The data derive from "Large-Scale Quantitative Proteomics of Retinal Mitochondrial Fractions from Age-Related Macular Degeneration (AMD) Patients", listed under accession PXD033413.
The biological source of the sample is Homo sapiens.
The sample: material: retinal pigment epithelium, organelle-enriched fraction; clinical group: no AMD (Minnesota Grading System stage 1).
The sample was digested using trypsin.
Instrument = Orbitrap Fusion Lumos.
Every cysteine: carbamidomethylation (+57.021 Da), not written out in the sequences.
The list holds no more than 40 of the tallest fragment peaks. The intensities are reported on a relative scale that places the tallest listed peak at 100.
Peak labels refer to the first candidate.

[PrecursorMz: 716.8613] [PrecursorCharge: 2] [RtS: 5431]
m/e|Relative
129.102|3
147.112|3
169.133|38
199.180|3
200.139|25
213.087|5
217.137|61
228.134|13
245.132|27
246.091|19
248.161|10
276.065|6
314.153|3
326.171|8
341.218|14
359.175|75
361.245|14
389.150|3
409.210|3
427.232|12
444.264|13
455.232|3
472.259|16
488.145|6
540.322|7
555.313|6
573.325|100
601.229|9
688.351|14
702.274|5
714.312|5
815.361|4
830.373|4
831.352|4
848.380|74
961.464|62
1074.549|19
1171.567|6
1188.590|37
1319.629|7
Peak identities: y1+ = 147.112; y2+ = 248.161; y3+ = 361.245; y5+ = 573.325; y6+ = 688.351; y7+ = 848.380; y8+ = 961.464; y9+ = 1074.549; y10+ = 1188.590; y11+ = 1319.629; b2+ = 245.132; b3+ = 359.175; b4+ = 472.259; y1-H2O+ = 129.102; y5-H2O+ = 555.313; y7-H2O+ = 830.373; y7-NH3+ = 831.352; y10-NH3+ = 1171.567; b4-NH3+ = 455.232; a2+ = 217.137; a4+ = 444.264; int(NL-CO) = 200.139; int(DP) = 213.087; int(NL) = 228.134; int(MN) = 246.091; int(CD) = 276.065; int(PDL) = 326.171; int(NLI) = 341.218; int(ICD) = 389.150; int(CDPD) = 488.145
Call: IMNLICDPDLTK, 99%
Elemental formula: C61H105N15O20S2 | Monoisotopic mass: 1431.7102 Da | Bonds covered: 10 of 11 | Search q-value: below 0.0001 | Protein match: Retinol dehydrogenase 5 (RDH5, Q92781) | Position in protein: 252-263 | Taxon: Homo sapiens | Order taken from the database: P8-D9